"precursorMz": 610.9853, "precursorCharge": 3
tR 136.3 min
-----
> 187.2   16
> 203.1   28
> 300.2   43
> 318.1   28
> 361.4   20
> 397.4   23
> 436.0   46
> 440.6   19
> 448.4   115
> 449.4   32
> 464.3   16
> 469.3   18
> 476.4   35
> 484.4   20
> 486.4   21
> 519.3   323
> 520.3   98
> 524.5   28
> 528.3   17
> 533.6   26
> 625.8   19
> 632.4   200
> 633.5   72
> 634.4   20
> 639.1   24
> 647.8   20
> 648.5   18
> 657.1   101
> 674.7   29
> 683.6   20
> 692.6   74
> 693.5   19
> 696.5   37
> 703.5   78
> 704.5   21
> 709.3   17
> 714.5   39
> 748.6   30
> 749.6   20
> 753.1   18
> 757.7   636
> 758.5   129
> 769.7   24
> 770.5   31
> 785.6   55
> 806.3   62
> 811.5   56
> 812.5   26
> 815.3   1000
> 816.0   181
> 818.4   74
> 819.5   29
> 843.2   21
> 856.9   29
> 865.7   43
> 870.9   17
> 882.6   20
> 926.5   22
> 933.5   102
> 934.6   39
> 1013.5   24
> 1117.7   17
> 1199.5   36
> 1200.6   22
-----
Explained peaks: 203.1 (b2+), 300.2 (b3-H2O+), 318.1 (b3+), 361.4 (y3+), 448.4 (y4+), 449.4 (y4+ M+1), 519.3 (y5+), 520.3 (y5+ M+1), 528.3 (b5+), 632.4 (y6+), 633.5 (y6+ M+1), 657.1 (b12++), 692.6 (b13++), 696.5 (b6-H2O+), 703.5 (y7+), 704.5 (y7+ M+1), 714.5 (b6+), 757.7 (y14++), 815.3 (y15++), 818.4 (y8+), 819.5 (y8+ M+1), 843.2 (b16++), 865.7 (y16++), 933.5 (y9+), 934.6 (y9+ M+1), 1013.5 (b9+), 1117.7 (y11+)
Call: TTDPLK(cm)ALDDAIASVDK - leaning
Precursor neutral mass: 1829.934 Da

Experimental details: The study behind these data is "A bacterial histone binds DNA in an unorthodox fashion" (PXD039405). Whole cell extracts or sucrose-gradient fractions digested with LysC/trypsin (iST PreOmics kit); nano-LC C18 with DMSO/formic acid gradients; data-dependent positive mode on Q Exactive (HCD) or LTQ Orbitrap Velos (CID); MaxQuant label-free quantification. Digest: trypsin. Frag. method: CID. The fragment scans are low resolution (about ±0.5 m/z).